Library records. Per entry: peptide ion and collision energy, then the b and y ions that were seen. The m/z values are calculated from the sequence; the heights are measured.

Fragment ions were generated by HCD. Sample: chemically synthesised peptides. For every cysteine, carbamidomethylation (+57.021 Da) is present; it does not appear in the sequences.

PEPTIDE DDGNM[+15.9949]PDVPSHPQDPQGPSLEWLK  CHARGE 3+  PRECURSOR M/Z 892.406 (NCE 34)
147.113	18	y1+
231.061	24	b2+
260.197	19	y2+
288.083	11	b3+
402.126	40	b4+
446.276	26	y3+
549.161	40	b5+
575.319	9	y4+
688.403	5	y5+
747.883	22	y13++
816.412	7	y14++
872.488	15	y7+
908.455	58	y16++
929.509	23	y8+
957.989	26	y17++
1015.503	7	y18++
1064.029	57	y19++
1154.620	100	y10+
1269.647	11	y11+
1494.759	55	y13+

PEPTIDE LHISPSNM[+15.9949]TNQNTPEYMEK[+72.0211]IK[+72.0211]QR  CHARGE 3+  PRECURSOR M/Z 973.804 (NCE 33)
175.119	100	y1+
251.150	54	b2+
303.178	22	y2+
364.234	17	b3+
375.201	71	b7++
451.266	17	b4+
503.294	31	y3+
616.378	16	y4+
816.494	22	y5+
945.536	32	y6+
1076.577	32	y7+
1239.640	16	y8+
1465.736	45	y10+

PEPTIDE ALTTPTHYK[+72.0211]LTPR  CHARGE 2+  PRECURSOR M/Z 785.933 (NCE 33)
175.119	6	y1+
185.128	21	b2+
272.172	10	y2+
286.176	11	b3+
373.219	7	y3+
387.224	1	b4+
486.303	6	y4+
493.775	21	y7++
544.298	8	y8++
592.825	40	y9++
643.349	16	y10++
686.420	14	y5+
693.872	12	y11++
722.383	2	b7+
750.414	4	y12++
849.483	27	y6+
885.446	1	b8+
986.542	20	y7+
1085.563	3	b9+
1087.589	12	y8+
1184.642	100	y9+
1198.647	3	b10+
1285.690	14	y10+
1299.694	1	b11+
1386.738	13	y11+

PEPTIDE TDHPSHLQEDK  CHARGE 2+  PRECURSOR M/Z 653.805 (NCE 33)
147.113	49	y1+
262.140	35	y2+
523.239	100	b9++
1045.470	76	b9+

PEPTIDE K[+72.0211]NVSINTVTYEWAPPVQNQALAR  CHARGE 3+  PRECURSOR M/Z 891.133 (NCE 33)
175.119	12	y1+
246.156	3	y2+
315.166	9	b2+
359.240	2	y3+
414.235	9	b3+
430.277	2	y4+
498.783	8	y9++
501.267	2	b4+
515.282	5	b9++
547.309	66	y10++
558.336	2	y5+
582.828	1	y11++
614.351	3	b5+
672.379	5	y6+
728.394	3	b6+
800.437	6	y7+
829.441	5	b7+
838.420	1	b14++
899.506	4	y8+
928.510	3	b8+
996.559	20	y9+
1029.557	2	b9+
1093.611	100	y10+
1121.561	1	b19++
1164.648	14	y11+
1321.663	4	b11+
1350.728	6	y12+
1479.770	1	y13+

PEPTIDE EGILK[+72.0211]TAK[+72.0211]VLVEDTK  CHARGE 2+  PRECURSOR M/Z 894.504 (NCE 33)
147.113	11	y1+
187.071	33	b2+
248.160	33	y2+
300.155	64	b3+
363.187	18	y3+
413.239	7	b4+
492.230	45	y4+
591.298	41	y5+
613.356	6	b5+
688.388	4	y11++
704.383	49	y6+
714.403	5	b6+
803.451	33	y7+
985.556	5	b8+
1003.567	29	y8+
1074.604	43	y9+
1084.625	3	b9+
1175.652	100	y10+
1197.709	1	b10+
1375.768	38	y11+
1488.852	11	y12+